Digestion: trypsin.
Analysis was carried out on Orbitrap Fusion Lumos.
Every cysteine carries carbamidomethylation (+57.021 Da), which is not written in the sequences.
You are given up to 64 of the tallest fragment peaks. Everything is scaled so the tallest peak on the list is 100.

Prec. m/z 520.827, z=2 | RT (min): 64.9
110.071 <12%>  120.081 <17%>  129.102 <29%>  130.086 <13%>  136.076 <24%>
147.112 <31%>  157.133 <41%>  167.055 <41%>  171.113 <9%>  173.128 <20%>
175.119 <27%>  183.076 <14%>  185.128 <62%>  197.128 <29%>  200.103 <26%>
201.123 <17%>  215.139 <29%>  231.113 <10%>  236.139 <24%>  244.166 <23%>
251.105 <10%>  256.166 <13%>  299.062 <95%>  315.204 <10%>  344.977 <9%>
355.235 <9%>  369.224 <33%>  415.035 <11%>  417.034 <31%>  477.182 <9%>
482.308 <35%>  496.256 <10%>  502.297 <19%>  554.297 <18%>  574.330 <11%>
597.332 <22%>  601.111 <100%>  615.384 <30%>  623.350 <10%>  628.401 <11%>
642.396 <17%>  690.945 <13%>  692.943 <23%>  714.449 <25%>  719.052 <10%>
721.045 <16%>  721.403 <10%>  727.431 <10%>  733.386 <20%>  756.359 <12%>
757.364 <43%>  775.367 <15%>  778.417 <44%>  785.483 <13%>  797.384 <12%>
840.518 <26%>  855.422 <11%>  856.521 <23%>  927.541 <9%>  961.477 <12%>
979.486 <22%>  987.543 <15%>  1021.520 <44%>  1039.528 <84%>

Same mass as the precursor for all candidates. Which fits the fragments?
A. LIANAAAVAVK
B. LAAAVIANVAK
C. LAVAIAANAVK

Select B (LAAAVIANVAK).

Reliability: high, 99%
Fragment annotation: 147.112 [y1], 502.297 [y5], 615.384 [y6], 714.449 [y7], 785.483 [y8], 856.521 [y9], 185.128 [b2], 256.166 [b3], 129.102 [y1-H2O], 130.086 [y1-NH3], 201.123 [y2-NH3], 157.133 [a2]